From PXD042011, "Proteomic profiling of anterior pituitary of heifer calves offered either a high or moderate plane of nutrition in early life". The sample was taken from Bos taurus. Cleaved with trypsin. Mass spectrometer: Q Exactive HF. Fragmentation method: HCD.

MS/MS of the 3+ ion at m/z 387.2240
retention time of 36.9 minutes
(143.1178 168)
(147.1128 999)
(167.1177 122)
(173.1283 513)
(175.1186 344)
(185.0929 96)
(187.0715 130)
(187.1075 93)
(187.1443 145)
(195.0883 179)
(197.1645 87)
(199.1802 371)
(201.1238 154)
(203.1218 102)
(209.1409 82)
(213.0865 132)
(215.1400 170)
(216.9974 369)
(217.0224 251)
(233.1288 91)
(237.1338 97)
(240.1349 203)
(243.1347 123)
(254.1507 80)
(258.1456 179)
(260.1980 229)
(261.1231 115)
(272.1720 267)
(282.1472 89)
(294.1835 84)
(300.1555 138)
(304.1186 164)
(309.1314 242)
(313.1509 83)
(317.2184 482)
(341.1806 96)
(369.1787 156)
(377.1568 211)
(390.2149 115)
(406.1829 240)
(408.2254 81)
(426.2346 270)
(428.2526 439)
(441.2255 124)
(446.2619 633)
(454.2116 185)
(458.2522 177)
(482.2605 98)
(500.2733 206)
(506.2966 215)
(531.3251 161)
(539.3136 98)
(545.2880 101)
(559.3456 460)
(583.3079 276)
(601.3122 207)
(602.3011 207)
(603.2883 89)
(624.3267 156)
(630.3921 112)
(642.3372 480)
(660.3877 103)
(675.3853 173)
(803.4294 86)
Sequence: KEELTLEGIK (0.99)
Molecular formula: C51H90N12O18
Monoisotopic mass: 1158.6496 Da
Share of listed intensity explained: 38%
Bond coverage: 7 of 9
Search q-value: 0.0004
From protein: Eukaryotic initiation factor 4A-II (EIF4A2, Q3SZ65)
Residues: 239-248
Protein's organism: Bos taurus
Observed mass: 1158.650 Da
Order not fixed by the main ion series: K1-E2, E3-L4
Peak annotations: 147.1128 [y1+] | 260.1980 [y2+] | 317.2184 [y3+] | 446.2619 [y4+] | 559.3456 [y5+] | 660.3877 [y6+] | 258.1456 [b2+] | 500.2733 [b4+] | 601.3122 [b5+] | 428.2526 [y4-H2O+] | 240.1349 [b2-H2O+] | 369.1787 [b3-H2O+] | 185.0929 [b3-H2O++] | 482.2605 [b4-H2O+] | 583.3079 [b5-H2O+] | 282.1472 [int LEG-H2O] | 300.1555 [int LEG]